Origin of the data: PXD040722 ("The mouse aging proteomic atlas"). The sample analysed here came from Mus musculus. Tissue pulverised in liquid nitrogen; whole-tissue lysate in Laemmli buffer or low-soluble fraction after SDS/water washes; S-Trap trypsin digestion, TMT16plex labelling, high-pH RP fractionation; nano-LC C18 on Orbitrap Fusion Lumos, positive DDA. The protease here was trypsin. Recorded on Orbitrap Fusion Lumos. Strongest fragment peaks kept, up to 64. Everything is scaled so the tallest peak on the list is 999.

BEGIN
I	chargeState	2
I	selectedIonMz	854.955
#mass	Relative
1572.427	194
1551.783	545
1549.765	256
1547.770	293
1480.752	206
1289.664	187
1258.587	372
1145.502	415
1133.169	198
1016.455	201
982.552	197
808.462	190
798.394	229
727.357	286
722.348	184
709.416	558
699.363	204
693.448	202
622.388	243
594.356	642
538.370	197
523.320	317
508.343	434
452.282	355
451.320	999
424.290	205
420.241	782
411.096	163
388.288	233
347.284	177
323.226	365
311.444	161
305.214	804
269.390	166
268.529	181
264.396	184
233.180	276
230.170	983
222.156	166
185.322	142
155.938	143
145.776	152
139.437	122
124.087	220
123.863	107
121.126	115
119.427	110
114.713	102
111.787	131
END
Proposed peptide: (tmtpro)-DGSYAW(diox)EIK(tmtpro), strong, 90%
Modified residues: a TMTpro tag on the N-terminus, dioxidation on W6 and a TMTpro tag on K9 | Protein's organism: Mus musculus
Fragment ions: {"451.320": "y1+", "693.448": "y3+", "982.552": "y5+", "1289.664": "y8+", "420.241": "b1+", "727.357": "b4+", "798.394": "b5+", "1016.455": "b6+", "1145.502": "b7+", "1258.587": "b8+", "699.363": "a4+", "305.214": "whole tag"}